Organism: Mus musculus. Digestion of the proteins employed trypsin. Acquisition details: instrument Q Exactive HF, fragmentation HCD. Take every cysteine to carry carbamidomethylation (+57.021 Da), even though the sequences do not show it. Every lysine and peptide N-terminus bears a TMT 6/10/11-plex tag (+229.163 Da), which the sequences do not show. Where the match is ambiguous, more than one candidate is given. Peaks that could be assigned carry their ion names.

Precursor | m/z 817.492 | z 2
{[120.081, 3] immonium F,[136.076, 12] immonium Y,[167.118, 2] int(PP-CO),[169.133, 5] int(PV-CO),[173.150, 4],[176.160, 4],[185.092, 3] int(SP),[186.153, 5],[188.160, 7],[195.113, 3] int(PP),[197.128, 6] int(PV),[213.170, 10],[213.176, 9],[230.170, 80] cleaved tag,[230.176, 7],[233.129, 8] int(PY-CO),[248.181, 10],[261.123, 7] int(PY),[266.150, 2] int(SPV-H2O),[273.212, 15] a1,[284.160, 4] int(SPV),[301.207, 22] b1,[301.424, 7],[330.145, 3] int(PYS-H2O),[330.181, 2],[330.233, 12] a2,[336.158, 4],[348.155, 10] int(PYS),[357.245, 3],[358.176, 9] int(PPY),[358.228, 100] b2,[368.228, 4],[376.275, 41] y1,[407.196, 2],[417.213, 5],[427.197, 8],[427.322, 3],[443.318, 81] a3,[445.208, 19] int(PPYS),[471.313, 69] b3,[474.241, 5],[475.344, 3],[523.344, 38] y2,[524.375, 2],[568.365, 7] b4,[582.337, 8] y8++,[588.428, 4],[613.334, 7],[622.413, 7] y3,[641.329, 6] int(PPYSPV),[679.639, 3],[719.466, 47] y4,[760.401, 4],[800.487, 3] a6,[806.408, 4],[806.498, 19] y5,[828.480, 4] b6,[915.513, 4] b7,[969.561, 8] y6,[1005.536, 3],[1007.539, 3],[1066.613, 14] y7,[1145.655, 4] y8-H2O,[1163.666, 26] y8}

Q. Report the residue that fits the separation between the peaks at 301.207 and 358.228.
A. The spacing of 57.021 matches glycine (G), whose residue mass is 57.021.

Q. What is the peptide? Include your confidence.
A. AGLPPYSPVFK [high]